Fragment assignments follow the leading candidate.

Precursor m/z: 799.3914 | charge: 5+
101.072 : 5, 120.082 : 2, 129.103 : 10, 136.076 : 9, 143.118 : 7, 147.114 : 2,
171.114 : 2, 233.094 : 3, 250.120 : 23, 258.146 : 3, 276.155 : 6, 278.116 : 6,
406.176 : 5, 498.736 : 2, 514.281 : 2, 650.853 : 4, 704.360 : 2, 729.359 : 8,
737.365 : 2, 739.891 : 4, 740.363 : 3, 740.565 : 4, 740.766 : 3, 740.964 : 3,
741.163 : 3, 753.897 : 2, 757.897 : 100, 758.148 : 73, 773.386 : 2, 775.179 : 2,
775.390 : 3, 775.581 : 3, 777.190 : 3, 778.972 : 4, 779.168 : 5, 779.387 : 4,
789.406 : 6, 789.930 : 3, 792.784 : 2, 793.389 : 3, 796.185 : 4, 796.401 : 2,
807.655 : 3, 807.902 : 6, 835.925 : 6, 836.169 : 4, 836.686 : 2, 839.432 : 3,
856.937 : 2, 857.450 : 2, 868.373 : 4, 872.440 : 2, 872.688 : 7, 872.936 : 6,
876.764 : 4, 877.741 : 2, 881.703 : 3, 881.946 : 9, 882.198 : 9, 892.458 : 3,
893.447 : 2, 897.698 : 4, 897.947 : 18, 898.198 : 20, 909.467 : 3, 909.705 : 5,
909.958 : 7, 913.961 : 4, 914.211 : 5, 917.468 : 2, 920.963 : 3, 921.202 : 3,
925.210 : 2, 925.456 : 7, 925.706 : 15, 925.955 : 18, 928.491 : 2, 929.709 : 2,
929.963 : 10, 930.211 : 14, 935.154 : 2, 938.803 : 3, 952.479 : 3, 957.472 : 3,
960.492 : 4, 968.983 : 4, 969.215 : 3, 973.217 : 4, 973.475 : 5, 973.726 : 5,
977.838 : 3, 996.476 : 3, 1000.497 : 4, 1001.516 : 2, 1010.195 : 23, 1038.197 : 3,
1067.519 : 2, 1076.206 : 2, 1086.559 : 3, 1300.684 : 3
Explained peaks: 147.114 -> y1 | 276.155 -> y2 | 868.373 -> y7 | 996.476 -> y8 | 498.736 -> y8++ | 1067.519 -> y9 | 739.891 -> y13++ | 775.390 -> y14++ | 1076.206 -> y29+++ | 278.116 -> b2 | 406.176 -> b3 | 729.359 -> b19+++ | 876.764 -> b23+++ | 129.103 -> y1-H2O | 258.146 -> y2-H2O | 250.120 -> a2 | 101.072 -> imm. Q | 136.076 -> imm. Y
Call: NYQTM(ox)LDLNAGKGPVYM(ox)RTEEAIANLAKQYEGDEK - 0.90
Mods: oxidation on M5 and oxidation on M17; Molecular formula: C171H270N46O60S2; Theoretical neutral mass: 3991.8932 Da; Precursor mass error: +6.9 ppm; Matched intensity: 15%; Bond coverage: 12 of 34; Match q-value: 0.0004; Neutral mass: 3991.921 Da; Residues whose order the peaks leave open: N1-Y2, T4-L6, D7-T19, A24-L26, Q29-D33

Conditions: Sample origin: Acididesulfobacillus acetoxydans. Sample conditions: strain: DSM 29876; material: cells; medium: anoxic basal medium with glycerol and yeast extract; time: mid-exponential phase; treatment: sulfate as electron acceptor (20 mM sulfate). Proteolysis: trypsin. The peptide ions were fragmented by HCD; the mass spectrometer was Orbitrap Exploris 480.